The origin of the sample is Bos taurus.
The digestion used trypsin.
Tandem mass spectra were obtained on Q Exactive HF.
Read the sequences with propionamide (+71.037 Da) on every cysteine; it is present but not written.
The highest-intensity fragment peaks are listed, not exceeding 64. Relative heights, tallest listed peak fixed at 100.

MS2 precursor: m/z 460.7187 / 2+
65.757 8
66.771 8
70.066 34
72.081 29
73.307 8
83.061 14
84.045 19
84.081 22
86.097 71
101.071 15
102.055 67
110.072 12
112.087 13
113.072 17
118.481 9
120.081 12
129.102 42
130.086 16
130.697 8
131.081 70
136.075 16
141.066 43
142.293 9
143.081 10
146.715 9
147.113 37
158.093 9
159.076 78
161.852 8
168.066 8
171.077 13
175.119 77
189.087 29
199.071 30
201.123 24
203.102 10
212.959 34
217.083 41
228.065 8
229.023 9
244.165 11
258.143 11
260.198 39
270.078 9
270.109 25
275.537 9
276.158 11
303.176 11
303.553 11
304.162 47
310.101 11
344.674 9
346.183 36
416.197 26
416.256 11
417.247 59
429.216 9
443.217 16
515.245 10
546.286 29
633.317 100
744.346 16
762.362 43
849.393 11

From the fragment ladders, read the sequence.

Converting the precursor at m/z 460.7187 (2+) to neutral mass gives 919.423 Da.

y ladder from the C-terminus, baseline water + proton = 19.018:
y1 175.119: +156.101 = R
y2 304.162: +129.043 = E
y3 417.247: +113.085 = L/I
y4 546.286: +129.039 = E
y5 633.317: +87.031 = S
y6 762.362: +129.045 = E
y7 849.393: +87.031 = S
Gap between the last y ion and the whole peptide (MH+): 71.04 = A

It matches ASESELER, which is 919.425 Da by calculation. The ladders do not distinguish L from I.

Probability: 99%
Annotated peaks: y1 = 175.119, y2 = 304.162, y3 = 417.247, y4 = 546.286, y5 = 633.317, y6 = 762.362, y7 = 849.393, b2 = 159.076, y1-17 = 158.093, y6-18 = 744.346, y7-18(2+) = 416.197, b2-18 = 141.066, b3-18 = 270.109, a2 = 131.081, internal SE-28 = 189.087, internal SE-18 = 199.071, internal SE = 217.083, imm. E-18 = 84.045, imm. L/I = 86.097, imm. E = 102.055, imm. R-17 = 112.087